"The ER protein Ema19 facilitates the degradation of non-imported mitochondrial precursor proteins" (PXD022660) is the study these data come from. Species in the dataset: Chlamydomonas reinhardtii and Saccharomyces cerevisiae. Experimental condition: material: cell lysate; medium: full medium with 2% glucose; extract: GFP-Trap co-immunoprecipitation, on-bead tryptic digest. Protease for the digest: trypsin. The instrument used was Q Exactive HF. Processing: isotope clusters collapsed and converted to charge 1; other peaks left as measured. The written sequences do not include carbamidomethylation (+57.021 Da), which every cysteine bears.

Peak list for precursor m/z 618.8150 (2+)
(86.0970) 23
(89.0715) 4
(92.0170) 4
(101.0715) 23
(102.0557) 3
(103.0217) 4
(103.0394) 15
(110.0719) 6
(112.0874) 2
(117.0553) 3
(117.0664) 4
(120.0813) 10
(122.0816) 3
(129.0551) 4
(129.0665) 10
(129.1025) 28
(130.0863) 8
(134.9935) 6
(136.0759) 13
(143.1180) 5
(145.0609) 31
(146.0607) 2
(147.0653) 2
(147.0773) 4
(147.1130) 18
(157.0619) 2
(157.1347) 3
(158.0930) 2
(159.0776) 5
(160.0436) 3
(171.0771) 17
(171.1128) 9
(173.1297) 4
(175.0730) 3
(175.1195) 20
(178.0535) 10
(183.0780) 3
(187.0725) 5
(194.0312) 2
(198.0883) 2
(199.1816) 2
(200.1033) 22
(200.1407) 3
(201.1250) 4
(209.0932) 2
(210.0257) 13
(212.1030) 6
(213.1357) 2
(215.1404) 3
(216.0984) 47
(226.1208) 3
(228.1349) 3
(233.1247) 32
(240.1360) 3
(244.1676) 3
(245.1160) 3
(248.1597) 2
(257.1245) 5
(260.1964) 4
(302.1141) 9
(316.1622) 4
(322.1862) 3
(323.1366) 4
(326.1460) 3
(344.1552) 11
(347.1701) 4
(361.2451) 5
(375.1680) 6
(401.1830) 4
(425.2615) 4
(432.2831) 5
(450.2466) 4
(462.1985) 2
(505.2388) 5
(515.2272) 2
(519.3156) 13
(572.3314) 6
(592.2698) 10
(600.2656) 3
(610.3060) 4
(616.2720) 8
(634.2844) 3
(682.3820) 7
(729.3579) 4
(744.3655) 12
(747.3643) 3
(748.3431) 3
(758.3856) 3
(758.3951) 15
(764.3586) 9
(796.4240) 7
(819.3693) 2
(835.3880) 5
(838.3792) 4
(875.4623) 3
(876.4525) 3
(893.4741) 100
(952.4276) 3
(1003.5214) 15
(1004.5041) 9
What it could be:
1) SGAQPNYSATLK, very strong, 99%
Modified residues: none | Formula: C53H85N15O19 | Error: +0.7 ppm | Matched intensity: 55% | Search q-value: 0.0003 | Protein: Essential for maintenance of the cell wall protein 1 (EMW1, P42842) | Taxon: Saccharomyces cerevisiae | Stretches of unproven order: S1-G2
Peak assignments:
y1: 147.1130
y2: 260.1964
y3: 361.2451
y4: 432.2831
y5: 519.3156
y6: 682.3820
y7: 796.4240
y8: 893.4741
b2: 145.0609
b3: 216.0984
b4: 344.1552
y1-H2O: 129.1025
y1-NH3: 130.0863
y8-H2O: 875.4623
y8-NH3: 876.4525
y9-H2O: 1003.5214
y9-NH3: 1004.5041
b3-H2O: 198.0883
b4-H2O: 326.1460
a2: 117.0664
a4: 316.1622
precursor-NH3^2: 610.3060
GA internal: 129.0665
SA internal: 159.0776
AQ internal: 200.1033
PN internal: 212.1030
TL internal: 215.1404
QP internal: 226.1208
GAQ internal: 257.1245
PNY internal: 375.1680
PNYS internal: 462.1985
PNYSAT internal: 634.2844
Imm-L/I: 86.0970
Imm-Q: 101.0715
Imm-Y: 136.0759